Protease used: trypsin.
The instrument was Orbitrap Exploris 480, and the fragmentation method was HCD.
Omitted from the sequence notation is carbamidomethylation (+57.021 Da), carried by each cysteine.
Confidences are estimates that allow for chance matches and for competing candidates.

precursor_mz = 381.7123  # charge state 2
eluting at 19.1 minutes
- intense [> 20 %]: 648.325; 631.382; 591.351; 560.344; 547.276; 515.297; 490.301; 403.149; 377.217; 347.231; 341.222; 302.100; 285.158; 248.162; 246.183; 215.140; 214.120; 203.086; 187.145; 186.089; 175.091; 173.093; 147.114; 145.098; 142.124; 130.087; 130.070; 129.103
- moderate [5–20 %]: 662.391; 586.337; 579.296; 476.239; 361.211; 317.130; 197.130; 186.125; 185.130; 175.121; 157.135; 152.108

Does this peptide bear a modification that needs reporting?
None to report.

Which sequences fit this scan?
MANVVTK
Match probability: 99%

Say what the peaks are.
147.114 y1, 248.162 y2, 347.231 y3, 560.344 y5, 631.382 y6, 203.086 b2, 317.130 b3, 129.103 y1-18, 130.087 y1-17, 215.140 y4-17(2+), 175.091 a2, 285.158 internal ANV

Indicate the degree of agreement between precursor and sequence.
That is an error of -0.7 ppm, since the calculated m/z is 381.7126.

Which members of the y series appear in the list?
y1, y2, y3, y5 and y6.

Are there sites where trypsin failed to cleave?
Missed cleavages: none.